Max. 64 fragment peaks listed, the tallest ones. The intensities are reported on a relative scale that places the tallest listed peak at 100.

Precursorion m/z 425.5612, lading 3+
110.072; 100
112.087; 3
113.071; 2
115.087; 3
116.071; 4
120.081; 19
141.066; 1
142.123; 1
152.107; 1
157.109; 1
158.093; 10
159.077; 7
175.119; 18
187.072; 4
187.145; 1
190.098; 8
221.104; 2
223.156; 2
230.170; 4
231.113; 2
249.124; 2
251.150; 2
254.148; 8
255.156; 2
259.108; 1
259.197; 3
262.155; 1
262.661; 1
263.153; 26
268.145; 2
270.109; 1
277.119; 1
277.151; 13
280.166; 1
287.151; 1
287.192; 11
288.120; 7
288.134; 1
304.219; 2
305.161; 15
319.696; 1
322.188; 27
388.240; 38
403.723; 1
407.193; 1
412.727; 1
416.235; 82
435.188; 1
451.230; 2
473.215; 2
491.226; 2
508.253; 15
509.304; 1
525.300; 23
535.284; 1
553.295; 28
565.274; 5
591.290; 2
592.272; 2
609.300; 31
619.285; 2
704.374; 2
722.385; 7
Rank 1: [+229.1629]-GEHLTGEFR [confident]
PTMs: a TMT 6/10/11-plex tag on the N-terminus; Mass error: -0.0 ppm; Explained intensity: 86%; Cleavages seen: 8 of 8; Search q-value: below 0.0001; Neutral mass: 1273.662 Da; Stretches of unproven order: none
Peak labels: 110.072 imm H, 112.087 imm R-17, 120.081 imm F, 141.066 int. TG-18, 157.109 y1-18, 158.093 y1-17, 159.077 int. TG, 175.119 y1, 187.072 int. GE, 223.156 int. HL-28, 230.170 cleaved tag, 249.124 int. EF-28, 251.150 int. HL, 259.108 int. EF-18, 259.197 a1, 268.145 b3-18^2, 270.109 int. TGE-18, 277.119 int. EF, 277.151 b3^2, 287.151 y7^3, 287.192 b1, 288.120 int. TGE, 305.161 y2-17, 322.188 y2, 388.240 a2, 403.723 b6-18^2, 412.727 b6^2, 416.235 b2, 435.188 int. TGEF, 451.230 y3, 491.226 y4-17, 508.253 y4, 525.300 a3, 535.284 b3-18, 553.295 b3, 591.290 y5-18, 592.272 y5-17, 609.300 y5, 704.374 y6-18, 722.385 y6

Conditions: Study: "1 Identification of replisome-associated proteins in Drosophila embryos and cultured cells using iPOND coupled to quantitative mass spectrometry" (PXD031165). Organism of origin: Drosophila melanogaster. Experimental condition: extract: iPOND streptavidin pull-down of EdU-labelled nascent chromatin; multiplexed conditions: EdU pulse and thymidine chase replicates. Digestion enzyme: trypsin. The fragmentation method was HCD.